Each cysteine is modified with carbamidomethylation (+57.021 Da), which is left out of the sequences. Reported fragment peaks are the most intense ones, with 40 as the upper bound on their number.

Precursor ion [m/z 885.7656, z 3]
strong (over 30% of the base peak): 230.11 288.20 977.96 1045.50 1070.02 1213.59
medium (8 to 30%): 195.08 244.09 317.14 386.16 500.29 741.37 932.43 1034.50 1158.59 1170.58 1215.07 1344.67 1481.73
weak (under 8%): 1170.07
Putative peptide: TQSSIALSDDGVHWILCNASPDIR 99%
Precursor mass error: -0.3 ppm
Bonds covered: 12 of 23
From protein: Coenzyme PQQ synthesis protein B (pqqB, Q88QV5)
Location: 38-61
Organism: Pseudomonas putida
Ion assignments:
b2 230.11
y2 288.20
b3 317.14
b4-H2O 386.16
y4 500.29
y12++ 741.37
y8 932.43
y17++ 977.96
y18++ 1034.50
y9 1045.50
y19++ 1070.02
y10 1158.59
y21++ 1170.07
y21++ isotope 1170.58
y22++ 1213.59
y11 1344.67
y12 1481.73

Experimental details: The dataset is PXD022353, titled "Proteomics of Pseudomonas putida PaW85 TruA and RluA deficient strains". Sample organism: Pseudomonas putida KT2440. Recorded for this sample: strain: PaW85 (KT2440 isogenic); material: whole cells; genotype: rluA deletion; medium: M9 glucose + casamino acids; time: mid-log phase. The proteins underwent trypsin digestion. Source instrument: LTQ Orbitrap XL.